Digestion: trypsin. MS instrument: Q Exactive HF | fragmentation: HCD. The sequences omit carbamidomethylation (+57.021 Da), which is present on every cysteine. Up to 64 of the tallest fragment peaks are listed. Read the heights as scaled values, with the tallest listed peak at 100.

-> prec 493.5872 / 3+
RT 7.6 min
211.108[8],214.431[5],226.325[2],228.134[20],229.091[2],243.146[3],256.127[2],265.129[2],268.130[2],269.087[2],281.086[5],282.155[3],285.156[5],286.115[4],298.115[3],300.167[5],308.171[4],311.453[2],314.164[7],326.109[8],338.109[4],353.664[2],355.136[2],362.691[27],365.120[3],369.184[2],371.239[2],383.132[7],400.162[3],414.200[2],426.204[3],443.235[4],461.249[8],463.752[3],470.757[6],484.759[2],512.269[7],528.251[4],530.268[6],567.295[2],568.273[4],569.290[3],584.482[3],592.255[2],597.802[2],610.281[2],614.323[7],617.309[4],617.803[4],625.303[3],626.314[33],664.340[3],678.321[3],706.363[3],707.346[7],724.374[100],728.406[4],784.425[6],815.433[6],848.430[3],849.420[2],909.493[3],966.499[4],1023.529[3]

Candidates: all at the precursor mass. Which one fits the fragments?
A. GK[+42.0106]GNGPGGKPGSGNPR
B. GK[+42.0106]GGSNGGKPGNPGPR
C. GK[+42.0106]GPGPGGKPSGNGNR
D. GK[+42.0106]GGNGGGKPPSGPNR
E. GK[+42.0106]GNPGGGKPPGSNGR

Pick D, GK[+42.0106]GGNGGGKPPSGPNR.

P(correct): 98%
Peak assignments:
211.108	b2-NH3+
228.134	b2+
229.091	int(GGN)
243.146	int(GGK)
268.130	b3-NH3+
285.156	b3+
286.115	int(GGNG)
300.167	int(GGGK)
314.164	y6++
362.691	y7++
369.184	y3-NH3+
426.204	y4-NH3+
443.235	y4+
512.269	y11++
530.268	y5+
569.290	y12++
597.802	y13++
617.309	y14-H2O++
617.803	y14-NH3++
626.314	y14++
706.363	y7-H2O+
707.346	y7-NH3+
724.374	y7+
909.493	y9+
1023.529	y11+